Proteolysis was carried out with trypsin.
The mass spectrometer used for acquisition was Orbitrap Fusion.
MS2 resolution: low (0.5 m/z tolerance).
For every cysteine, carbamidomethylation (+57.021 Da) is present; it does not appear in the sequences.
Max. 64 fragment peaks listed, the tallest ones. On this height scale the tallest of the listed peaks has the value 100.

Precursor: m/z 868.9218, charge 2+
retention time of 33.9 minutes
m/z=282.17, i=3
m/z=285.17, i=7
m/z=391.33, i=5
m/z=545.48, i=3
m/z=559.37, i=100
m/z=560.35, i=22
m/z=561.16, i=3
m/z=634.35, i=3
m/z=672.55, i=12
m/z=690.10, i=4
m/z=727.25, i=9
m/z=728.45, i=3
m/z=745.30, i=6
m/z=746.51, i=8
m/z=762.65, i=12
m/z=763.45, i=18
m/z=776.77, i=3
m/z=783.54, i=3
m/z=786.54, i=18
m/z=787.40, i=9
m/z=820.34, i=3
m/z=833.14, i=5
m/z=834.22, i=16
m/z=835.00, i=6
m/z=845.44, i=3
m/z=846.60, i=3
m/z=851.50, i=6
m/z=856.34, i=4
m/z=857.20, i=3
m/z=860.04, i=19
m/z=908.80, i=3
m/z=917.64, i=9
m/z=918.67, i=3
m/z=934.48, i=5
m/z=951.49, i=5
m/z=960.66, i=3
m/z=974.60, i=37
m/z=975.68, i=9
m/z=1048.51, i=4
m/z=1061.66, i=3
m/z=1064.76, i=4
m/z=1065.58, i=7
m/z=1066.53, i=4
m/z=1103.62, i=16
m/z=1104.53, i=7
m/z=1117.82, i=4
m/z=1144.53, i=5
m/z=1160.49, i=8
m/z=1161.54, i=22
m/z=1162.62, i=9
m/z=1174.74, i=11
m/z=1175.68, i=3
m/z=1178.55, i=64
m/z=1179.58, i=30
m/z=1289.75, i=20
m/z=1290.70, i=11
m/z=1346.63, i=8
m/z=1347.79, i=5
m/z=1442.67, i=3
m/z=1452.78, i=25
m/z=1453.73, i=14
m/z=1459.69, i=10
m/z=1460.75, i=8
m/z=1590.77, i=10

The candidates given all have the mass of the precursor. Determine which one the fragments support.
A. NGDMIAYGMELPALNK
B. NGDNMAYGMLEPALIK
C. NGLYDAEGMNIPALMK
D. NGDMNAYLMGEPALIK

Option: C; peptide: NGLYDAEGMNIPALMK. Matched ions (b and y): 2 for A, 2 for B, 22 for C and 3 for D.

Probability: 99%
Labelled peaks:
* 391.33 = y3
* 559.37 = y5
* 672.55 = y6
* 786.54 = y7
* 917.64 = y8
* 974.60 = y9
* 1103.62 = y10
* 1174.74 = y11
* 1289.75 = y12
* 1452.78 = y13
* 727.25 = y13++
* 783.54 = y14++
* 285.17 = b3
* 634.35 = b6
* 763.45 = b7
* 820.34 = b8
* 951.49 = b9
* 1065.58 = b10
* 1178.55 = b11
* 1346.63 = b13
* 1459.69 = b14
* 1590.77 = b15
* 745.30 = b7-H2O
* 746.51 = b7-NH3
* 934.48 = b9-NH3
* 1048.51 = b10-NH3
* 1161.54 = b11-NH3
* 1442.67 = b14-NH3
* 860.04 = precursor-H2O++
* 560.35 = y5 isotope
* 787.40 = y7 isotope
* 918.67 = y8 isotope
* 975.68 = y9 isotope
* 1066.53 = b10 isotope
* 1104.53 = y10 isotope
* 1162.62 = b11-NH3 isotope
* 1175.68 = y11 isotope
* 1179.58 = b11 isotope
* 1290.70 = y12 isotope
* 1347.79 = b13 isotope
* 1453.73 = y13 isotope
* 1460.75 = b14 isotope